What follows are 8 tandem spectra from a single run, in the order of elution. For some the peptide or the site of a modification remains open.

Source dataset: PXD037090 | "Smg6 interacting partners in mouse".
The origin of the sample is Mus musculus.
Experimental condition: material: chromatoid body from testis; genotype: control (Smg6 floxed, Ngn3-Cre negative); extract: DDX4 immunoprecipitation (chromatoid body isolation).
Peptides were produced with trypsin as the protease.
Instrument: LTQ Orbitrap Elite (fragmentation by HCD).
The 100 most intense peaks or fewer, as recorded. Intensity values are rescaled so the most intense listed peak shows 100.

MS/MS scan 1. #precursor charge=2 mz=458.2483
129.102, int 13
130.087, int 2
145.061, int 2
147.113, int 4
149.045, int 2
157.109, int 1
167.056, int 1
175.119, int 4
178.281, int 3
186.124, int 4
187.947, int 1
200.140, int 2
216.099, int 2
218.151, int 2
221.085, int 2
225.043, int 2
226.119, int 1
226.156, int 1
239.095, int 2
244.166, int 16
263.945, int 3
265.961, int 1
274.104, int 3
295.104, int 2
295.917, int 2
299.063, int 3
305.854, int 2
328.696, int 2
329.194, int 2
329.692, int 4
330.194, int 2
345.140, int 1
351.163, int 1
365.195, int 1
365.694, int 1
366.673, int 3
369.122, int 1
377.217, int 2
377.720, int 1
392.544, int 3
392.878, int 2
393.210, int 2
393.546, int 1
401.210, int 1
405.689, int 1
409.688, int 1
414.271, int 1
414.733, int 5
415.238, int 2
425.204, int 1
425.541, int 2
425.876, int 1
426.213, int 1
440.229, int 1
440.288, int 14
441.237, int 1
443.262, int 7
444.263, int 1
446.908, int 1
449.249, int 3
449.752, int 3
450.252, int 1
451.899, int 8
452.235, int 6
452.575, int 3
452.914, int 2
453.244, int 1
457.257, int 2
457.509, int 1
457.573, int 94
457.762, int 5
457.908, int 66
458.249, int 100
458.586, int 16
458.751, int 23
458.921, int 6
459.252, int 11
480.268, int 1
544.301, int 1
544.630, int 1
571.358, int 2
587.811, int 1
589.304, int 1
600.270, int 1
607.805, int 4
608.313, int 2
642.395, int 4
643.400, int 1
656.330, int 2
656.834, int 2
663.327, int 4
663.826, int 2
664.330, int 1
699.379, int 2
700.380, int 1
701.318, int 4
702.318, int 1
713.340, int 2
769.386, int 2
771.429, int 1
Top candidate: GSEAAGAPKK
Estimated confidence: 35%
Ions assigned: 147.11 is y1+ | 571.36 is y6+ | 642.40 is y7+ | 771.43 is y8+ | 145.06 is b2+ | 274.10 is b3+ | 345.14 is b4+ | 769.39 is b9+ | 129.10 is y1-H2O+ | 130.09 is y1-NH3+ | 377.22 is y8-H2O++ | 449.25 is precursor-H2O++ | 458.25 is precursor++ | 377.72 is y8-H2O++ 13C | 449.75 is precursor-H2O++ 13C | 450.25 is precursor-H2O++ 13C2 | 458.75 is precursor++ 13C | 459.25 is precursor++ 13C2 | 643.40 is y7+ 13C

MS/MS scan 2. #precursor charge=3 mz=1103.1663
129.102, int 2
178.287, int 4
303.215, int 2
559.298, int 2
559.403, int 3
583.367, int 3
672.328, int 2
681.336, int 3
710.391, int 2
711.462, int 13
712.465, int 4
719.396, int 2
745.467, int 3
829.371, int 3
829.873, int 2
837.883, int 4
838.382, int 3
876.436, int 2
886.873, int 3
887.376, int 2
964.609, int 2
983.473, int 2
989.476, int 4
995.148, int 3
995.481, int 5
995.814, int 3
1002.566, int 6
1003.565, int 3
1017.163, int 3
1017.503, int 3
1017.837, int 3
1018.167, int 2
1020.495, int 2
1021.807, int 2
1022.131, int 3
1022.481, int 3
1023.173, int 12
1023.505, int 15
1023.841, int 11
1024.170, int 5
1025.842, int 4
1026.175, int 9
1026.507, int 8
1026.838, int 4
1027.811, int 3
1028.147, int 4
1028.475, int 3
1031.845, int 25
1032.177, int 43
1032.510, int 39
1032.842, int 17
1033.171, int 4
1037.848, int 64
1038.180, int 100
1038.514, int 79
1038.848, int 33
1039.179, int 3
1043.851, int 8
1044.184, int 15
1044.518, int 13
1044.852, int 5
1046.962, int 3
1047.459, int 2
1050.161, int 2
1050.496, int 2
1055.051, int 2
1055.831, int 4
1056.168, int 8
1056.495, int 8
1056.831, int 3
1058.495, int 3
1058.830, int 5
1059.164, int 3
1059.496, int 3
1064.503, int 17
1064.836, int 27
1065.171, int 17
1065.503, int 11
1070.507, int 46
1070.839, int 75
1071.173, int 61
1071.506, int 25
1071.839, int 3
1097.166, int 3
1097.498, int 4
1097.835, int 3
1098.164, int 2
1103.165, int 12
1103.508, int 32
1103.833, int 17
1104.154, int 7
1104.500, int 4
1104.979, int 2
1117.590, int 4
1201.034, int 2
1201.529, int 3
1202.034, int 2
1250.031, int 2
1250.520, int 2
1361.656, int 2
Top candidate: none found

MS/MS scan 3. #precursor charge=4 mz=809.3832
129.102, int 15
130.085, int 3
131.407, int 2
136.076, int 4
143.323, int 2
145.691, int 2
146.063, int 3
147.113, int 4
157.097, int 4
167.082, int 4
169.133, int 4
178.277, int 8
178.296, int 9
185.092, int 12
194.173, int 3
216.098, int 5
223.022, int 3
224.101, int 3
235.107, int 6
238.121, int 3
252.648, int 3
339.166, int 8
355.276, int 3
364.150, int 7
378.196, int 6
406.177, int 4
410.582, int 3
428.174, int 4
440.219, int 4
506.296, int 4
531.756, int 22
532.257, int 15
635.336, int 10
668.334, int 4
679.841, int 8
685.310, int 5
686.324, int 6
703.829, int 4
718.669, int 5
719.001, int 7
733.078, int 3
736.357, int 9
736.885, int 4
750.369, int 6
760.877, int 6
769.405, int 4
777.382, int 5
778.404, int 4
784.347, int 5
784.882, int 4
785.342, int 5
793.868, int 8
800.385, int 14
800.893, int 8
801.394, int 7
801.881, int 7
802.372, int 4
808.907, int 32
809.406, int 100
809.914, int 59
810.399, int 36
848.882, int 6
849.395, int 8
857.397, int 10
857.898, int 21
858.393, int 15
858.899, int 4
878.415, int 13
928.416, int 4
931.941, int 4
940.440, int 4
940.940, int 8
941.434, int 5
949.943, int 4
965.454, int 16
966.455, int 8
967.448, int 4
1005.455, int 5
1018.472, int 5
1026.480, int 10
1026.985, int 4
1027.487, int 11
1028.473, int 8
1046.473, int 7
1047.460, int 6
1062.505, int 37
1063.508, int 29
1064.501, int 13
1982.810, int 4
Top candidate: no reliable match

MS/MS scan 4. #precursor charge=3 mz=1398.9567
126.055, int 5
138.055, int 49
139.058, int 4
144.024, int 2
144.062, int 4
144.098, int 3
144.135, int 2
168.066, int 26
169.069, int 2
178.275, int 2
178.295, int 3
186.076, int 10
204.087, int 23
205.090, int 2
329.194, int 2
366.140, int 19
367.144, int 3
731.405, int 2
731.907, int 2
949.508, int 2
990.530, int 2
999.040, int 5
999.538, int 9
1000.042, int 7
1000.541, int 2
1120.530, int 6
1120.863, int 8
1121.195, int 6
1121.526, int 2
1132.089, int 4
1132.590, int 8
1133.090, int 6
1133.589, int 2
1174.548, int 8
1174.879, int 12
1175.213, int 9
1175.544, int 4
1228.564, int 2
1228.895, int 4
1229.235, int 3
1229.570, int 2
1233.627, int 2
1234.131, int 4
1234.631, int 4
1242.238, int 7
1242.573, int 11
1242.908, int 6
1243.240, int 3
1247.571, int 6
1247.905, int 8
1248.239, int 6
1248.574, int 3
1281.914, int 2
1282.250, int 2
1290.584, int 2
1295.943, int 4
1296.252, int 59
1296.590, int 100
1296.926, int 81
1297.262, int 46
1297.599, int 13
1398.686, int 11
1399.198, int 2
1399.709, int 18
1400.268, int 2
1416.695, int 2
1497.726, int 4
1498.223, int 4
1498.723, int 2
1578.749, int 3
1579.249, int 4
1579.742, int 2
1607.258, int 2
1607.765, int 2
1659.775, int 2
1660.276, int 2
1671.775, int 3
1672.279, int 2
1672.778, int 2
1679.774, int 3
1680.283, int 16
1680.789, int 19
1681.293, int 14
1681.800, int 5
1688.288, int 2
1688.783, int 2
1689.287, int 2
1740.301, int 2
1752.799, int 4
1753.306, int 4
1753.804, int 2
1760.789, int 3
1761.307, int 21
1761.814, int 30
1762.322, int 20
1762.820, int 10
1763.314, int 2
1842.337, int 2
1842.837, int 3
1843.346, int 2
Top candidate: no reliable match

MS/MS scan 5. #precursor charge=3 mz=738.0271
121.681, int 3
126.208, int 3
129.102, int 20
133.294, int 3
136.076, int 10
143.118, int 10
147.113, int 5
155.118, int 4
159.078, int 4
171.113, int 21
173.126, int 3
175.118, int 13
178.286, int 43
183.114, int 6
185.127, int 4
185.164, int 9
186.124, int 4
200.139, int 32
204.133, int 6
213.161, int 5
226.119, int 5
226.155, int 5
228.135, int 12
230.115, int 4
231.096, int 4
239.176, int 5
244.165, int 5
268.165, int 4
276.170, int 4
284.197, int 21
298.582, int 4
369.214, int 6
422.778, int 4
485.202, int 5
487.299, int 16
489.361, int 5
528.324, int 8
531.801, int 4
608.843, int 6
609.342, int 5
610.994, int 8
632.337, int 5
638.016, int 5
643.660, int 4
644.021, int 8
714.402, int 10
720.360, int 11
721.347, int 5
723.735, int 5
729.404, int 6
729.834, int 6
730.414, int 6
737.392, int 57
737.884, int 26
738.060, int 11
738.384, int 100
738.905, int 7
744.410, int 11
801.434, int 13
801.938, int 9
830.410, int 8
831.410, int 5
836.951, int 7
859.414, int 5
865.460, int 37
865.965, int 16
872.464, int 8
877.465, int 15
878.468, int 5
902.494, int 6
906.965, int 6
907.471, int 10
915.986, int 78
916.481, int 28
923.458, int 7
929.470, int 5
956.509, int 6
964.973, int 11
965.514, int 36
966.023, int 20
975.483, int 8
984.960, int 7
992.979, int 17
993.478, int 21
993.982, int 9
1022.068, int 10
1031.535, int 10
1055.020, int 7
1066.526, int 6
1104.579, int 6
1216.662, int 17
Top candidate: NLGPNSEHMQNIYWQRPK
Estimated confidence: 90%
Modifications: none; Backbone bonds with an ion: 7 of 17; Organism: Mus musculus
Ions assigned: 147.11 is y1+ | 244.17 is y2+ | 528.32 is y4+ | 714.40 is y5+ | 877.47 is y6+ | 1104.58 is y8+ | 992.98 is y16++ | 228.14 is b2+ | 984.96 is b16++ | 129.10 is y1-H2O+ | 226.16 is y2-H2O+ | 200.14 is a2+ | 136.08 is immonium Y | 878.47 is y6+ 13C | 993.48 is y16++ 13C | 993.98 is y16++ 13C2

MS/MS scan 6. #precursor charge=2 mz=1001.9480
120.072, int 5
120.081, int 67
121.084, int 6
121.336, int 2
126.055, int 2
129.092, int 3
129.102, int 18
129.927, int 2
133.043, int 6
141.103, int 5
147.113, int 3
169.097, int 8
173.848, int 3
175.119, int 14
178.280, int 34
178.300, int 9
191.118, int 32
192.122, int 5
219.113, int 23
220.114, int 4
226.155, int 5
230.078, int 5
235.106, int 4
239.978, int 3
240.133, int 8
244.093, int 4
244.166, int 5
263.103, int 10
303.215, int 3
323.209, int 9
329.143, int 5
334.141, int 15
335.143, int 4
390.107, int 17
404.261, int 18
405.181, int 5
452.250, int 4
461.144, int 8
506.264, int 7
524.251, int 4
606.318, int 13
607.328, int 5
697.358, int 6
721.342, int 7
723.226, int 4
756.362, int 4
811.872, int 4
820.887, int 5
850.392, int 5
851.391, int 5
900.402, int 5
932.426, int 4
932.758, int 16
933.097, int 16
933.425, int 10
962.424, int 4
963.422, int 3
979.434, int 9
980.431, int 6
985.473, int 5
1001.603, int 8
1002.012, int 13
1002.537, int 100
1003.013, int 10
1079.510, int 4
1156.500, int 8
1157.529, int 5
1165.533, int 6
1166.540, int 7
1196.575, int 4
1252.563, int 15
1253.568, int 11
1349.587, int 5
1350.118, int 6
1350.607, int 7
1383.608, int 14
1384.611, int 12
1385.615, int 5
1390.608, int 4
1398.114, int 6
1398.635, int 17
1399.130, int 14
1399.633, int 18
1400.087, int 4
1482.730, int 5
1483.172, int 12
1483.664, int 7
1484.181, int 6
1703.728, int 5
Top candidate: unidentified

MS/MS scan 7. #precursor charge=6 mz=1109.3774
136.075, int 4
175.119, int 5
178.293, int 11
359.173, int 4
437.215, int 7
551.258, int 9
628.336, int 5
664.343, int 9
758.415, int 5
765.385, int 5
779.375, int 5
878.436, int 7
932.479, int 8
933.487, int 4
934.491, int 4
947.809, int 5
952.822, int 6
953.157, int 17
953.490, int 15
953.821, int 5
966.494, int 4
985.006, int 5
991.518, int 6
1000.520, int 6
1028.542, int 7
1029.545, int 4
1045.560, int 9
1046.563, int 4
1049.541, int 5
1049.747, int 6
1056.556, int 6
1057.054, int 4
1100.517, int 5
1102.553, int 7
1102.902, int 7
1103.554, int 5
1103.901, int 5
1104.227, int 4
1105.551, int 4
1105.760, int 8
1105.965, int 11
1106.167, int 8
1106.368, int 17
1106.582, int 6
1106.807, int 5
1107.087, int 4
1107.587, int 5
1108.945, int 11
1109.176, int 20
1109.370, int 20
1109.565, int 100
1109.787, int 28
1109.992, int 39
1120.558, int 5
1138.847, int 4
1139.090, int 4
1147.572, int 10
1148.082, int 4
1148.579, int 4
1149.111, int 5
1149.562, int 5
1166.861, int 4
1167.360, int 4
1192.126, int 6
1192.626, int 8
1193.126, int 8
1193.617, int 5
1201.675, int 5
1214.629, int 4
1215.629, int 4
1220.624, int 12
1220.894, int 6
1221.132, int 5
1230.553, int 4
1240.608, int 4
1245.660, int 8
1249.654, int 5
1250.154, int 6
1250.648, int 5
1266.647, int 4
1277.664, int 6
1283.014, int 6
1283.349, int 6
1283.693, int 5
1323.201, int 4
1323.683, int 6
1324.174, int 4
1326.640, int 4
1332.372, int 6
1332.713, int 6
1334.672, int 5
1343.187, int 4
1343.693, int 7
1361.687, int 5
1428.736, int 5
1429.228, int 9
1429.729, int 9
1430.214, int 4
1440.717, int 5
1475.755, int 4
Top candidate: no confident match

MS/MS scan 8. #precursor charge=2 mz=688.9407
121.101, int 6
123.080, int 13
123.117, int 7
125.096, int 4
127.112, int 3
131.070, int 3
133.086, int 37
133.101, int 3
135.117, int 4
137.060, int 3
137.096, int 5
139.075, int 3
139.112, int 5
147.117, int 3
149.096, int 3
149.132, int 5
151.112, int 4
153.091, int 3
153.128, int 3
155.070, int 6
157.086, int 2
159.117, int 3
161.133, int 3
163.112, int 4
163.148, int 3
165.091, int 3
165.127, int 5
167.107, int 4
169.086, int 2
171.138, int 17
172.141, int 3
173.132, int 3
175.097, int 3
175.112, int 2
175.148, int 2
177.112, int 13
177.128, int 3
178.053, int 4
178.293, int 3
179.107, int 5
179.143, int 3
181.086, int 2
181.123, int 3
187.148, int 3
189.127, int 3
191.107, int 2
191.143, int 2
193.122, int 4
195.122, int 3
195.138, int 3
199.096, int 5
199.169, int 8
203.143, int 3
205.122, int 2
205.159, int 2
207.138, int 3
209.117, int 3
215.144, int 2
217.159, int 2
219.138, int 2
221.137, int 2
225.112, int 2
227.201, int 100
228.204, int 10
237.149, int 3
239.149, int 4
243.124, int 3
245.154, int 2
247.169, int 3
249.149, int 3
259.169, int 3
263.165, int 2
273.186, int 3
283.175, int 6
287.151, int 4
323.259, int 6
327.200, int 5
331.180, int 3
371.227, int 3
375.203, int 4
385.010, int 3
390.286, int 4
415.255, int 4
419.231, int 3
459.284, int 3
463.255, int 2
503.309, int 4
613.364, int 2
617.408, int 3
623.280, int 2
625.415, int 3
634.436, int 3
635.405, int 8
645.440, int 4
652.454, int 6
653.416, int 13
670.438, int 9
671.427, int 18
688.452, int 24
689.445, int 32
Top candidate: not identified